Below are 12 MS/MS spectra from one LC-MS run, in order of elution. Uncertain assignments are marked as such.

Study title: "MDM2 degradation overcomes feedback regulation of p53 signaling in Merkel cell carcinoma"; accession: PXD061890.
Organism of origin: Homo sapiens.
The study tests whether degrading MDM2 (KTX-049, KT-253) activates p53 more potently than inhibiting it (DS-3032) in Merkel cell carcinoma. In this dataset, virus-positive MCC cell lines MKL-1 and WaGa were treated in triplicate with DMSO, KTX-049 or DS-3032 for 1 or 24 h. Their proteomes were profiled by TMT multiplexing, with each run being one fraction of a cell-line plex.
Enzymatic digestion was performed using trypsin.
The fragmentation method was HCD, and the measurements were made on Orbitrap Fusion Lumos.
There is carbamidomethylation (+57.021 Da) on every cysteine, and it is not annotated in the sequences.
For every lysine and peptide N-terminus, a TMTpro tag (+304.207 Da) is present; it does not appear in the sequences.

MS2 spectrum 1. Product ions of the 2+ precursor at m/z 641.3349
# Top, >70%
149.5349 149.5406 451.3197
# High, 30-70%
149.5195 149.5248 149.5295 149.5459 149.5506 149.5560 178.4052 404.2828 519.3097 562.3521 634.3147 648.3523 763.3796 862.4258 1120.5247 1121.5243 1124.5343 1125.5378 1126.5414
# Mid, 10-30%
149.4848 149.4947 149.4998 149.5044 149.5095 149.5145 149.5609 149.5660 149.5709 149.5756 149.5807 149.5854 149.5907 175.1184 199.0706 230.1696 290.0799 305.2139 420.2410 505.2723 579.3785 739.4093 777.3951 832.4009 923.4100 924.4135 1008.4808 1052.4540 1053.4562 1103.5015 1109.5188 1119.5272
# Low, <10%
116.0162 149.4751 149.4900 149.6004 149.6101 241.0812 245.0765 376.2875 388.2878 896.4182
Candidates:
* DLDESSGVR | 0.90
Formula: C46[13C]7H89N13[15N]2O21; Calculated monoisotopic mass: 1280.6533 Da; Precursor mass error: +1.5 ppm; Protein: E3 ubiquitin-protein ligase KCMF1 (KCMF1, Q9P0J7)
Fragment annotation:
y(1) +R 175.12
y(5) 505.27
y(6) +E 634.31
y(8) +LD 862.43
b(1) +D 420.24
b(3) +LD 648.35
b(4) +E 777.40
b(7) +SSG 1008.48
cleaved tag 305.21

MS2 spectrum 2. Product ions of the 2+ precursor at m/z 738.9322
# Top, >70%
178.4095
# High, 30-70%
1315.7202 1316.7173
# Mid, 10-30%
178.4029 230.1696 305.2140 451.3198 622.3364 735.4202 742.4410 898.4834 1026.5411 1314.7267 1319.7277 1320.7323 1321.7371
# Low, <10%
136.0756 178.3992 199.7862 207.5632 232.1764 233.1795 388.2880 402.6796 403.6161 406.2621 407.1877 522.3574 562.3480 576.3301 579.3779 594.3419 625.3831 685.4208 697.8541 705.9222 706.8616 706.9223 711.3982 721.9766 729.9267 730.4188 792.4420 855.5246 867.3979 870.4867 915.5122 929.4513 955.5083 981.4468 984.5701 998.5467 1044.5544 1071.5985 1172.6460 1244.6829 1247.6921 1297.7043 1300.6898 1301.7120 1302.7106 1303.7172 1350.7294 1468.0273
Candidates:
* TSELYQK | 0.99
Formula: C54[13C]14H111N11[15N]4O20; Calculated monoisotopic mass: 1475.8481 Da; Precursor mass error: +1.2 ppm; Protein: Putative phospholipase B-like 2 (PLBD2, Q8NHP8)
Fragment annotation:
y(1) +K 451.32
y(2) +Q 579.38
y(3) +Y 742.44
y(4) +L 855.52
y(5) +E 984.57
y(6) +S 1071.60
b(1) +T 406.26
b(3) +SE 622.34
b(4) +L 735.42
b(5) +Y 898.48
b(6) +Q 1026.54
y(2)-NH3 562.35
a(3) 594.34
a(5) 870.49
a(6) 998.55
precursor-H2O^2 729.93
precursor-NH3^2 730.42
imm. Y 136.08
cleaved tag 305.21

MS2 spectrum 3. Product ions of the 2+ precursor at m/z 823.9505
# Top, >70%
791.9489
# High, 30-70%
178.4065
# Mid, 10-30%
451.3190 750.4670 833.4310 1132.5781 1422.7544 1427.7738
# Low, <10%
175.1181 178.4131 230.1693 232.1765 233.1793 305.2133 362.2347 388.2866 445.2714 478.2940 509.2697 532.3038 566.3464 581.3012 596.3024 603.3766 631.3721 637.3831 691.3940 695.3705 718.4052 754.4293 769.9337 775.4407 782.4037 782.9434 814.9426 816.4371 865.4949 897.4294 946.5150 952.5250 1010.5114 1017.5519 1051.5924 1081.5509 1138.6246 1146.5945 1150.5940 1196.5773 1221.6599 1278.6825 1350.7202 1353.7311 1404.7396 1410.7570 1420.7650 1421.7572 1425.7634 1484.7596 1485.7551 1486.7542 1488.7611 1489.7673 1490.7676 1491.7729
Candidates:
* GM[+15.9949]SVSDLADK | 0.99
Formula: C57[13C]14H121N13[15N]4O24S; Calculated monoisotopic mass: 1645.8842 Da; Precursor mass error: +1.4 ppm; Protein: MICOS complex subunit MIC60 (IMMT, Q16891)
Fragment annotation:
y(1) +K 451.32
y(2) +D 566.35
y(3) +A 637.38
y(4) +L 750.47
y(5) +D 865.49
y(6) +S 952.53
y(7) +V 1051.59
y(8) +S 1138.62
b(1) +G 362.23
b(2) +M[+15.9949] 509.27
b(3) +S 596.30
b(4) +V 695.37
b(5) +S 782.40
b(6) +D 897.43
b(7) +L 1010.51
b(8) +A 1081.55
b(9) +D 1196.58
y(9)-CH4SO 1221.66
b(2)-CH4SO 445.27
b(3)-CH4SO 532.30
b(4)-CH4SO 631.37
b(5)-CH4SO 718.41
b(6)-CH4SO 833.43
b(7)-CH4SO 946.52
b(8)-CH4SO 1017.55
b(9)-CH4SO 1132.58
precursor-CH4SO^2 791.95
precursor-H2O^2 814.94
cleaved tag 305.21

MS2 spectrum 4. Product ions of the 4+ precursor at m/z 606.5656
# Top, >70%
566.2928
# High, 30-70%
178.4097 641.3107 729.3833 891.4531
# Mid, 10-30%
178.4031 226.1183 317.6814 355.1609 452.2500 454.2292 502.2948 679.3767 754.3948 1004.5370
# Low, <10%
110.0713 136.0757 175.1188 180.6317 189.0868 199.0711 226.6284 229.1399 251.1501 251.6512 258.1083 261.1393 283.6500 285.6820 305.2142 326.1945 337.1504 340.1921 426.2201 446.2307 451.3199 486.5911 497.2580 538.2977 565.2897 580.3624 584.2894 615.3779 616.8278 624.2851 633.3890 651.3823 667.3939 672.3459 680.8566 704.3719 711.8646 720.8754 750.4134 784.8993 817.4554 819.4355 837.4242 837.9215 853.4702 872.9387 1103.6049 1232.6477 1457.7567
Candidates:
* M[+15.9949]NLASEPQEVLHIGSAHNR | 0.99
Formula: C96[13C]7H168N30[15N]2O33S; Calculated monoisotopic mass: 2422.2348 Da; Precursor mass error: -0.6 ppm; Protein: PDZ and LIM domain protein 1 (PDLIM1, O00151)
Fragment annotation:
y(1) +R 175.12
y(3) +HN 426.22
y(4) +A 497.26
y(5) +S 584.29
y(6) +G 641.31
y(7) +I 754.39
y(8) +H 891.45
y(8)^2 446.23
y(9) +L 1004.54
y(10) +V 1103.60
y(11) +E 1232.65
y(11)^2 616.83
y(12)^2 +Q 680.86
y(13) +P 1457.76
y(13)^2 729.38
y(13)^3 486.59
y(15)^2 +SE 837.42
y(16)^2 +A 872.94
b(1) +M[+15.9949] 452.25
b(2) +N 566.29
b(3) +L 679.38
b(4) +A 750.41
y(6)-NH3 624.29
y(12)-NH3^2 672.35
y(13)-NH3^2 720.88
y(14)-H2O^2 784.90
b(2)-CH4SO 502.29
b(3)-CH4SO 615.38
b(5)-H2O 819.44
a(2) 538.30
a(3) 651.38
int(PQ) 226.12
int(LH) 251.15
int(QE) 258.11
int(EPQ-H2O) 337.15
int(EPQ) 355.16
int(PQEV) 454.23
int(PQEVLH) 704.37
imm. H 110.07
cleaved tag 305.21

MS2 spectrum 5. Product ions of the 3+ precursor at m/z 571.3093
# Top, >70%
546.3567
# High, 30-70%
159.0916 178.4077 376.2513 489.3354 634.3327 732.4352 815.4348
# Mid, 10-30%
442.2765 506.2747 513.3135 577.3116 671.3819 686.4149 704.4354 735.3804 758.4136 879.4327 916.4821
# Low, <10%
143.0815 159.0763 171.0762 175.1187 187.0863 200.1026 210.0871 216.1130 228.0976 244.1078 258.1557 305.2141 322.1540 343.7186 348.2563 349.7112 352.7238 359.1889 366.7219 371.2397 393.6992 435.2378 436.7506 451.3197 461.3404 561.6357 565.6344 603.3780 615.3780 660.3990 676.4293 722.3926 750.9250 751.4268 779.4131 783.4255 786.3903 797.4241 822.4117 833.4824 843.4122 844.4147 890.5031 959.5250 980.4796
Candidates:
* ALGWTGSTGAALM[+15.9949]R | 0.99
Formula: C68[13C]7H123N19[15N]2O22S; Calculated monoisotopic mass: 1710.9048 Da; Precursor mass error: +0.8 ppm; Protein: Cytoplasmic 60S subunit biogenesis factor ZNF622 (ZNF622, Q969S3)
Fragment annotation:
y(1) +R 175.12
y(2) +M[+15.9949] 322.15
y(3) +L 435.24
y(4) +A 506.27
y(5) +A 577.31
y(6) +G 634.33
y(7) +T 735.38
y(8) +S 822.41
y(9) +G 879.43
y(10) +T 980.48
b(1) +A 376.25
b(2) +L 489.34
b(3) +G 546.36
b(4) +W 732.44
b(5) +T 833.48
b(6) +G 890.50
y(2)-CH4SO 258.16
y(3)-CH4SO 371.24
y(4)-CH4SO 442.28
y(5)-CH4SO 513.31
y(7)-CH4SO 671.38
y(7)-H2O^2 359.19
y(8)-CH4SO 758.41
y(9)-CH4SO 815.43
y(10)-CH4SO 916.48
b(7)-H2O 959.53
a(1) 348.26
a(2) 461.34
a(4) 704.44
precursor-NH3^3 565.63
int(AA) 143.08
int(TG) 159.08
int(GAA) 200.10
int(GW-CO) 216.11
int(GW) 244.11
imm. W 159.09
cleaved tag 305.21

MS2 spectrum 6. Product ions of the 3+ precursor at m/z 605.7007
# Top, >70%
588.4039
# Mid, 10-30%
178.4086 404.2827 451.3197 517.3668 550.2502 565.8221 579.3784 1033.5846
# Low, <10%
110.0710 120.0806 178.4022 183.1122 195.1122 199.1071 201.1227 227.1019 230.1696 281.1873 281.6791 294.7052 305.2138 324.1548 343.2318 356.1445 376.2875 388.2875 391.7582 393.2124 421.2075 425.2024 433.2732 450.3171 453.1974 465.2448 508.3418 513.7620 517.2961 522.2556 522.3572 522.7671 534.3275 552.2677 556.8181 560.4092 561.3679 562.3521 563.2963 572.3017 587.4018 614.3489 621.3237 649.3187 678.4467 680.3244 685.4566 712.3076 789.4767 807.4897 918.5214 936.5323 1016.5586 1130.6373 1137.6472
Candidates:
* VLAPPPEEVQK | 0.99
Formula: C71[13C]14H141N15[15N]4O23; Calculated monoisotopic mass: 1814.0799 Da; Precursor mass error: +0.2 ppm; Protein: Nuclear receptor-binding protein 2 (NRBP2, Q9NSY0)
Fragment annotation:
y(1) +K 451.32
y(2) +Q 579.38
y(3) +V 678.45
y(4) +E 807.49
y(5) +E 936.53
y(6) +P 1033.58
y(6)^2 517.30
y(7) +P 1130.64
y(7)^2 565.82
y(8)^2 +P 614.35
b(1) +V 404.28
b(2) +L 517.37
b(3) +A 588.40
b(4) +P 685.46
b(8) 1137.65
y(2)-H2O 561.37
y(2)-NH3 562.35
y(2)-NH3^2 281.68
y(4)-H2O 789.48
y(5)-H2O 918.52
y(6)-NH3 1016.56
y(7)-H2O^2 556.82
a(1) 376.29
a(3) 560.41
int(PP) 195.11
int(PE-CO) 199.11
int(PE) 227.10
int(PPE) 324.15
int(PEE) 356.14
int(PPPE) 421.21
int(PPEE) 453.20
int(PPPEE) 550.25
int(PPEEV) 552.27
int(PPPEEV) 649.32
int(PPEEVQ) 680.32
cleaved tag 305.21

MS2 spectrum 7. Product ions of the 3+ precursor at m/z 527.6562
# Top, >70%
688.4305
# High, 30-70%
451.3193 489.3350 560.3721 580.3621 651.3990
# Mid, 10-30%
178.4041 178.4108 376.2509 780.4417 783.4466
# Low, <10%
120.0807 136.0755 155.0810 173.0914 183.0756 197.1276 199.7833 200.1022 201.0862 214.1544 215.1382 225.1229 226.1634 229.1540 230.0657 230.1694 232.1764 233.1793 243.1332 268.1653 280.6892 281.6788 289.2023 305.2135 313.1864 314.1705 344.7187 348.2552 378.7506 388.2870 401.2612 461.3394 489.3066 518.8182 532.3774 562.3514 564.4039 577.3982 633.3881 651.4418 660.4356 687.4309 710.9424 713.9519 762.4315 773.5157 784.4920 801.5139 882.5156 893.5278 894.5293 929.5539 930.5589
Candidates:
* ALAQLEAEK | 0.99
Formula: C58[13C]14H123N13[15N]4O21; Calculated monoisotopic mass: 1579.9431 Da; Precursor mass error: +2.3 ppm; Protein: Rootletin (CROCC, Q5TZA2)
Fragment annotation:
y(1) +K 451.32
y(1)^2 226.16
y(2) +E 580.36
y(3) +A 651.40
y(4) +E 780.44
y(5) +L 893.53
b(1) +A 376.25
b(2) +L 489.34
b(3) +A 560.37
b(4) +Q 688.43
b(5) +L 801.51
b(6) +E 930.56
y(2)-H2O 562.35
y(2)-H2O^2 281.68
y(3)-H2O 633.39
y(4)-H2O 762.43
b(5)-NH3 784.49
a(1) 348.26
a(2) 461.34
a(3) 532.38
a(4) 660.44
a(5) 773.52
int(EA-CO) 173.09
int(EA-H2O) 183.08
int(AQ) 200.10
int(EA) 201.09
int(LE-CO) 215.14
int(LE-H2O) 225.12
int(LE) 243.13
int(LAQ) 313.19
int(LEA) 314.17
cleaved tag 305.21

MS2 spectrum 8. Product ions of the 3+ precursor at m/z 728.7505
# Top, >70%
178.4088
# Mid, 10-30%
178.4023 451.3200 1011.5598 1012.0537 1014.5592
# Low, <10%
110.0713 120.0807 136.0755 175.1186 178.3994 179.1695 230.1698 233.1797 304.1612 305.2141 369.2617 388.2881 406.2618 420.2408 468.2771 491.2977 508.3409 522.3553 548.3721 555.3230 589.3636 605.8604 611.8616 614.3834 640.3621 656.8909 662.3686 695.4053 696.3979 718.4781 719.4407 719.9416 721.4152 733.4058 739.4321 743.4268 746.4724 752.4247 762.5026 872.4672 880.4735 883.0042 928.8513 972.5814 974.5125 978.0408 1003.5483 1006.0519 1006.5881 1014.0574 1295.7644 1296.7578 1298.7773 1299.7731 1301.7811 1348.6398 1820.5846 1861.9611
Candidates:
* DIEAFKEEYK | 0.90
Formula: C82[13C]21H161N15[15N]6O29; Calculated monoisotopic mass: 2183.2296 Da; Precursor mass error: +0.0 ppm; Protein: Intermembrane lipid transfer protein VPS13A (VPS13A, Q96RL7)
Fragment annotation:
y(1) +K 451.32
y(2) +Y 614.38
y(3) +E 743.43
y(4) +E 872.47
y(9)^2 883.00
b(1) +D 420.24
b(3) +IE 662.37
b(4) +A 733.41
b(5) +F 880.47
b(6)^2 +K 656.89
b(7)^2 +E 721.42
imm. F 120.08
imm. Y 136.08
cleaved tag 305.21

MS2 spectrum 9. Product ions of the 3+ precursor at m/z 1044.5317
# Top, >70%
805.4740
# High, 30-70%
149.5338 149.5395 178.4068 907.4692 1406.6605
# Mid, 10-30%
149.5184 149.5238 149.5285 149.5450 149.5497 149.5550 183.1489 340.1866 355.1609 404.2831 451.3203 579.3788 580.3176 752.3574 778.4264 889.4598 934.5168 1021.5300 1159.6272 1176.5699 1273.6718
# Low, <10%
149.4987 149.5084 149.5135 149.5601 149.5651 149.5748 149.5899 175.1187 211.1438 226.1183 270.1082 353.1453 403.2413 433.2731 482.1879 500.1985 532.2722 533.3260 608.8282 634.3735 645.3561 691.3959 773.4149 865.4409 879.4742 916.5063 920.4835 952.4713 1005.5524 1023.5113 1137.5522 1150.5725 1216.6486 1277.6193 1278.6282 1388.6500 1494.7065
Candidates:
* VETGSEPGDTEPLELGGPGAEPEQK | 0.99
Formula: C122[13C]14H217N29[15N]4O50; Calculated monoisotopic mass: 3130.5803 Da; Precursor mass error: -2.2 ppm; Protein: Hypoxia up-regulated protein 1 (HYOU1, Q9Y4L1)
Fragment annotation:
y(1) +K 451.32
y(2) +Q 579.38
y(4) +PE 805.47
y(4)^2 403.24
y(5) +E 934.52
y(6) +A 1005.55
y(8) +PG 1159.63
y(8)^2 580.32
y(9) +G 1216.65
y(9)^2 608.83
y(10) +G 1273.67
b(1) +V 404.28
b(2) +E 533.33
b(3) +T 634.37
b(4) +G 691.40
b(5) +S 778.43
b(6) +E 907.47
b(9) +PGD 1176.57
b(10) +T 1277.62
b(11) +E 1406.66
y(5)-H2O 916.51
b(6)-H2O 889.46
b(11)-H2O 1388.65
a(6) 879.47
int(PL-CO) 183.15
int(PL) 211.14
int(PGA) 226.12
int(PGD) 270.11
int(EPL) 340.19
int(PEQ) 355.16
int(PGDTE) 500.20
b(10) M+1 1278.63

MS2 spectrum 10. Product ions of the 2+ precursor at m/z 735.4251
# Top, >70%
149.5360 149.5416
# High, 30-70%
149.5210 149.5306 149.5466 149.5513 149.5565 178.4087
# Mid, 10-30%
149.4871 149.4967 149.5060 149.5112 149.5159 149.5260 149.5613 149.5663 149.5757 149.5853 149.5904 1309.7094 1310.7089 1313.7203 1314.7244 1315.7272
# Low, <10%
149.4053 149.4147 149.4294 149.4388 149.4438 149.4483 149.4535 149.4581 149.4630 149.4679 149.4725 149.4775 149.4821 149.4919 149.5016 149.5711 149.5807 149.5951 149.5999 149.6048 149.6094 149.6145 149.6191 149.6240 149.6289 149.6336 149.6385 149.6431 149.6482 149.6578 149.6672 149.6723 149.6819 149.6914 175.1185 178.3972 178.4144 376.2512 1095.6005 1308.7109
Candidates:
* AFTVVQPTFR | 0.60
Fragment annotation:
y(1) +R 175.12
b(1) +A 376.25

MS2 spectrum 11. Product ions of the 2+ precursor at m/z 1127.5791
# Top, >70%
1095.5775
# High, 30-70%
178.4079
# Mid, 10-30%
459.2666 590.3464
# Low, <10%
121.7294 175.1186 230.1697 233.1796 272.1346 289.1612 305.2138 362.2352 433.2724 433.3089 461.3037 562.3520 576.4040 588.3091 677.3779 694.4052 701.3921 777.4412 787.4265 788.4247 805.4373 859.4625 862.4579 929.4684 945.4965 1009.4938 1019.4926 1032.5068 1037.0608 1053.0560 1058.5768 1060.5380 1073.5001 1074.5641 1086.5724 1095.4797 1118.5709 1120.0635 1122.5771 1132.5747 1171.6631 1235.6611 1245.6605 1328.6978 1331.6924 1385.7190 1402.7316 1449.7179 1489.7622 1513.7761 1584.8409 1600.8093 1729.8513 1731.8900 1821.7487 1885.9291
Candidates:
* GVESQGM[+15.9949]LLCASIEGINR | 0.99
Formula: C87[13C]7H161N25[15N]2O32S2; Calculated monoisotopic mass: 2253.1418 Da; Precursor mass error: +0.8 ppm; Protein: Tyrosine--tRNA ligase, cytoplasmic (YARS1, P54577)
Fragment annotation:
y(1) +R 175.12
y(2) +N 289.16
y(4) +GI 459.27
y(5) +E 588.31
y(6) +I 701.39
y(7) +S 788.42
y(8) +A 859.46
y(9) +C 1019.49
y(10) +L 1132.57
y(11) +L 1245.66
y(13) +GM[+15.9949] 1449.72
b(1) +G 362.24
b(2) +V 461.30
b(3) +E 590.35
b(4) +S 677.38
b(5) +Q 805.44
b(6) +G 862.46
b(7) +M[+15.9949] 1009.49
b(8) +L 1122.58
b(9) +L 1235.66
y(2)-NH3 272.13
y(12)-CH4SO 1328.70
y(13)-CH4SO 1385.72
y(14)-CH4SO 1513.78
y(15)-CH4SO 1600.81
y(16)-CH4SO 1729.85
b(5)-H2O 787.43
b(7)-CH4SO 945.50
b(8)-CH4SO 1058.58
b(9)-CH4SO 1171.66
b(10)-CH4SO 1331.69
b(11)-CH4SO 1402.73
b(12)-CH4SO 1489.76
b(14)-CH4SO 1731.89
a(2) 433.31
a(3) 562.35
a(5) 777.44
precursor-CH4SO^2 1095.58
precursor-H2O^2 1118.57
cleaved tag 305.21

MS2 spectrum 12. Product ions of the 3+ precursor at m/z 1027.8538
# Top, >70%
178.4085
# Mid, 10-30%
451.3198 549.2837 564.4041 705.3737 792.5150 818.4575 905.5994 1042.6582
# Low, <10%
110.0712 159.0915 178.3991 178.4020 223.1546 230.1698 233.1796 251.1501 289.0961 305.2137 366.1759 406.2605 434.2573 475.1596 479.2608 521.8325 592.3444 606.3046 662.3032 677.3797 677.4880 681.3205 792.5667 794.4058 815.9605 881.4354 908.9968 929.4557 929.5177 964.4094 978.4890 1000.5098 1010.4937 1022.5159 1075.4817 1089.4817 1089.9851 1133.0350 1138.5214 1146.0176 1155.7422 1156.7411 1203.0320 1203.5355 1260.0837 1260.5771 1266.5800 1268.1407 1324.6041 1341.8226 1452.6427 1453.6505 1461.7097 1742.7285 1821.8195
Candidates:
* EDGVLCCQGECQWLHLDLIK | 0.99
Formula: C121[13C]14H215N31[15N]4O40S3; Calculated monoisotopic mass: 3080.5379 Da; Precursor mass error: +0.5 ppm; Protein: Spermidine synthase (SRM, P19623)
Fragment annotation:
y(1) +K 451.32
y(2) +I 564.40
y(3) +L 677.49
y(4) +D 792.52
y(5) +L 905.60
y(6) +H 1042.66
y(6)^2 521.83
y(7) +L 1155.74
y(8) +W 1341.82
b(1) +E 434.26
b(2) +D 549.28
b(3) +G 606.30
b(4) +V 705.37
b(5) +L 818.46
b(6) +C 978.49
b(7) +C 1138.52
b(8) +Q 1266.58
b(10) +GE 1452.64
b(17)^2 1203.03
a(1) 406.26
a(4) 677.38
int(LH-CO) 223.15
int(LH) 251.15
int(CQ) 289.10
int(HLD) 366.18
int(CQGE) 475.16
int(LHLD) 479.26
imm. H 110.07
imm. W 159.09
cleaved tag 305.21
y(7) M+1 1156.74
b(17)^2 M+1 1203.54